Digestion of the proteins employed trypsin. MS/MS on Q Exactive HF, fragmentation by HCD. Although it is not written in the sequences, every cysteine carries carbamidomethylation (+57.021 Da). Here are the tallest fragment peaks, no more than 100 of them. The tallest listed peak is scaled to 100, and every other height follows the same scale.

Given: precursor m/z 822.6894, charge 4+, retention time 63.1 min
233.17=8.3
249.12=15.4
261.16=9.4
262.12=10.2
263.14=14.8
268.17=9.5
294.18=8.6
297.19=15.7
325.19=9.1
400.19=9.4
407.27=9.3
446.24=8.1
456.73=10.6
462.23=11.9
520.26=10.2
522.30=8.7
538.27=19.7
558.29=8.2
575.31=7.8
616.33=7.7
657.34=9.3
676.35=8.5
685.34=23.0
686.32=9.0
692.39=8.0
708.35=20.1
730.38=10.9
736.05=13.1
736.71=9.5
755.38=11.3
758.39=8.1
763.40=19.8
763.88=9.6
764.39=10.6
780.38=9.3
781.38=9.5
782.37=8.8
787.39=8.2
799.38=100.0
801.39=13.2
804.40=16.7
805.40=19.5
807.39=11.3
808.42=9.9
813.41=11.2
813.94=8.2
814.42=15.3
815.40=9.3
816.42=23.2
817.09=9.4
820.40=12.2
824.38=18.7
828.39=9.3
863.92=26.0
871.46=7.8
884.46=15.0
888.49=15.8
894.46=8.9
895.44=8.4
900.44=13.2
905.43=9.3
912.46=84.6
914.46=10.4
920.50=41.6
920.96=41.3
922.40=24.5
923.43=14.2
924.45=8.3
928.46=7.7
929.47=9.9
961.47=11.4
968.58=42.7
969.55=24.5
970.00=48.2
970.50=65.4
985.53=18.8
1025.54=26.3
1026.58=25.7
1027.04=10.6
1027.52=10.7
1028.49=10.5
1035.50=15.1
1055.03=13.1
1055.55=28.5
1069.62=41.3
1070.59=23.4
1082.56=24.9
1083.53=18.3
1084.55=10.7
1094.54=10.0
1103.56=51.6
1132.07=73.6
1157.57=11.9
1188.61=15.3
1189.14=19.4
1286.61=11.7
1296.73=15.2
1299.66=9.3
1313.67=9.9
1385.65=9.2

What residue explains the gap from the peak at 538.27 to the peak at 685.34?
Gap of 147.07 observed, consistent with residue mass 147.07 for phenylalanine (F).

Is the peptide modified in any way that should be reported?
No modifications to list.

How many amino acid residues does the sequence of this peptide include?
It has 29 residues.

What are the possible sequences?
HIDATFNIIGPGIVLSNPDRPCHQIDLFK (confident)

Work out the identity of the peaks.
268.17 (internal IGP) | 294.18 (y2) | 400.19 (b7++) | 407.27 (y3) | 456.73 (b8++) | 520.26 (b5-H2O) | 522.30 (y4) | 538.27 (b5) | 657.34 (y10++) | 685.34 (b6) | 736.05 (y19+++) | 799.38 (b7) | 820.40 (y13++) | 863.92 (y14++) | 884.46 (a8) | 894.46 (b8-H2O) | 895.44 (b8-NH3) | 912.46 (b8) | 961.47 (y16-NH3++) | 970.00 (y16++) | 970.50 (y16++ isotope) | 1025.54 (b9) | 1082.56 (b10) | 1103.56 (y19++) | 1132.07 (y20++) | 1157.57 (y9) | 1188.61 (y21++) | 1313.67 (y10)

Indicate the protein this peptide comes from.
Glycine amidinotransferase, mitochondrial (GATM, P50440), residues 303 to 331.

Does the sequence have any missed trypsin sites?
No.

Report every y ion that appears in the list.
y2, y3, y4, y9, y10, y13, y14, y16, y19, y20 and y21.